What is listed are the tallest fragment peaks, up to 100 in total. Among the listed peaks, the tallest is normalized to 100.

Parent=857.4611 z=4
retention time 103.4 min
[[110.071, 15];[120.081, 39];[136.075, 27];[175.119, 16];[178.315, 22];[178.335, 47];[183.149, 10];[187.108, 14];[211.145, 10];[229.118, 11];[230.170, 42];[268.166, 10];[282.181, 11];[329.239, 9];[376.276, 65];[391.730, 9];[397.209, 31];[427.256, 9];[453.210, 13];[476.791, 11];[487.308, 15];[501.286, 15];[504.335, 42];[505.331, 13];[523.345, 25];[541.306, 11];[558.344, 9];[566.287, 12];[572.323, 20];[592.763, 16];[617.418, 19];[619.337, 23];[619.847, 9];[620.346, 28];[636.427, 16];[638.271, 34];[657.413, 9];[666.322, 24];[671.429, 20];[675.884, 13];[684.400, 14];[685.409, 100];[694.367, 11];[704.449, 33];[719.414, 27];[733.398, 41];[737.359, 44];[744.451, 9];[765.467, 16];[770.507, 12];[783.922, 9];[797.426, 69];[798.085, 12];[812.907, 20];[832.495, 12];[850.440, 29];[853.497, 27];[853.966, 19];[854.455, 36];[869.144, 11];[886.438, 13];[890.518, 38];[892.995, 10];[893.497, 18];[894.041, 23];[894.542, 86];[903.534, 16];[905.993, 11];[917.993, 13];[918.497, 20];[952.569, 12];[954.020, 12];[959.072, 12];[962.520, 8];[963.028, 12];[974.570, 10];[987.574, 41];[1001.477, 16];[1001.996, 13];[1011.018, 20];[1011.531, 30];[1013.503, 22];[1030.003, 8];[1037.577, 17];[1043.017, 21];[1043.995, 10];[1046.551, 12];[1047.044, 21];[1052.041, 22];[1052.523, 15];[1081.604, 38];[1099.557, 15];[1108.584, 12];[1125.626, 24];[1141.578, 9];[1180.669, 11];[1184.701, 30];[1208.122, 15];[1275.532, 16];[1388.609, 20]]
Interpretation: [+229.1629]-SGLAIVSQHDLDQLQADAINAFGESLQK[+229.1629] [very strong, 99%]
Modifications: a TMT 6/10/11-plex tag on the N-terminus and a TMT 6/10/11-plex tag on K28 | Chemical formula: C144[13C]8H246N38[15N]2O49 | Theoretical neutral mass: 3425.8196 Da | Error: -1.3 ppm | Bond coverage: 18 of 27 | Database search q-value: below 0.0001 | Protein: Nuclear pore complex protein Nup205 (NUP205, Q92621) | Measured neutral mass: 3425.815 Da | Stretches of unproven order: S1-L3, S7-D10, A16-D17, I19-A21, G23-E24
Ions assigned:
m/z 376.276: y1
m/z 504.335: y2
m/z 617.418: y3
m/z 704.449: y4
m/z 890.518: y6
m/z 1037.577: y7
m/z 886.438: y22^3
m/z 487.308: b3
m/z 558.344: b4
m/z 671.429: b5
m/z 770.507: b6
m/z 619.337: b10^2
m/z 675.884: b11^2
m/z 733.398: b12^2
m/z 797.426: b13^2
m/z 853.966: b14^2
m/z 917.993: b15^2
m/z 1011.018: b17^2
m/z 1046.551: b18^2
m/z 110.071: Imm-H
m/z 120.081: Imm-F
m/z 230.170: tag ion
m/z 918.497: b15^2 isotope
m/z 1047.044: b18^2 isotope

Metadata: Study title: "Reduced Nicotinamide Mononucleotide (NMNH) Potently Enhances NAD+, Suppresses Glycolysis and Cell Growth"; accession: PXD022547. The sample was taken from Homo sapiens. Sample conditions: material: cultured cells. Digested with trypsin. The mass spectrometer used was Orbitrap Fusion Lumos, with HCD as the fragmentation method.